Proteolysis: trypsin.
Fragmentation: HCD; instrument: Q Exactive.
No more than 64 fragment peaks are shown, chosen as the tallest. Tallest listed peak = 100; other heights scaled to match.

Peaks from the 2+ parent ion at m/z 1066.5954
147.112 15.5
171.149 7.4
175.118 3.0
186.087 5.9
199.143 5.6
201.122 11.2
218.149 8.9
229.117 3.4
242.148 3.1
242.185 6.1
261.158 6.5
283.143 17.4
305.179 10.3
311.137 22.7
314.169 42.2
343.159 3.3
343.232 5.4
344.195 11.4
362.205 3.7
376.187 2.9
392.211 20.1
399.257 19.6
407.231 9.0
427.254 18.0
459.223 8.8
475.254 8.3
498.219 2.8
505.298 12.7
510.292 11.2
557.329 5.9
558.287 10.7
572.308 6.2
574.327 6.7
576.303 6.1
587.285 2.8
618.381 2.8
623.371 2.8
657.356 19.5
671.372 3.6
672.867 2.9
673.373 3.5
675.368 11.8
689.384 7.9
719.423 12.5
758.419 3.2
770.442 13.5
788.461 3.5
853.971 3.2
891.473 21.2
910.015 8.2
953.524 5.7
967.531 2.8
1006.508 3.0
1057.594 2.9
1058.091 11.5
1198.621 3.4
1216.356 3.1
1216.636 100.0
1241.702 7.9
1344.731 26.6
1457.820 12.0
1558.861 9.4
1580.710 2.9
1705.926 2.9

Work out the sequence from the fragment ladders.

The precursor has m/z 1066.5954 and charge 2+, which gives a neutral mass of 2131.176 Da.

y fragments, read from the C-terminus, starting with one water and one proton (19.018):
y1 147.112: +128.094 = K
y2 218.149: +71.037 = A
y3 305.179: +87.030 = S
y4 392.211: +87.032 = S
y5 505.298: +113.087 = L/I
y6 618.381: +113.083 = L/I
y7 719.423: +101.042 = T
y9 891.473: +172.050 = a gap consistent with D + G
y10 1006.508: +115.035 = D
y12 1216.636: +210.128 = a gap consistent with L/I + P
y13 1344.731: +128.095 = K
y14 1457.820: +113.089 = L/I
y15 1558.861: +101.041 = T
y16 1705.926: +147.065 = F
Taking the last y ion from MH+ leaves 426.26 = residues not identified by this step

b ions, from the N-terminus, starting at a proton (1.007):
b2 199.143: +198.136 = a gap consistent with V + V
b3 314.169: +115.026 = D
b4 427.254: +113.085 = L/I
b5 574.327: +147.073 = F
b6 675.368: +101.041 = T
b7 788.461: +113.093 = L/I
b? 1241.702: +453.241 = residues not identified by this step

What the steps support is <gap 198.136>DLFTLK<gap 210.128>D<gap 172.050>TLLSSAK; they leave the rest open. Mass does not tell L from I, so L stands for either.

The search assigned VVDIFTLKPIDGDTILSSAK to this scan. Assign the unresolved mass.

198.136 Da is VV, whose residues add up to 198.137.
210.128 Da is PI, whose residues add up to 210.137.
172.050 Da is GD, whose residues add up to 172.048.
Peptide mass: 2131.178 Da (calculated).

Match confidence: 0.99
Assignments: [(1216.636, "y12"), (314.169, "b3"), (1344.731, "y13"), (891.473, "y9"), (392.211, "y4"), (399.257, "a4"), (657.356, "b6-H2O"), (427.254, "b4"), (147.112, "y1"), (770.442, "b7-H2O"), (505.298, "y5"), (719.423, "y7"), (1457.820, "y14"), (675.368, "b6"), (1058.091, "prec-NH3^2"), (344.195, "int IFT-H2O"), (201.122, "y2-NH3"), (305.179, "y3"), (1558.861, "y15"), (218.149, "y2"), (475.254, "int VDIF"), (910.015, "y17^2"), (1241.702, "b11"), (171.149, "a2"), (574.327, "b5"), (261.158, "int IF"), (242.185, "int LK"), (199.143, "b2"), (343.232, "int TLK"), (362.205, "int IFT"), (673.373, "y13^2+i"), (788.461, "b7"), (229.117, "int DI"), (1198.621, "y12-H2O"), (1006.508, "y10"), (1057.594, "prec-H2O^2"), (672.867, "y13^2"), (1705.926, "y16"), (376.187, "int DIF"), (498.219, "int PIDGD"), (967.531, "y18^2"), (618.381, "y6")]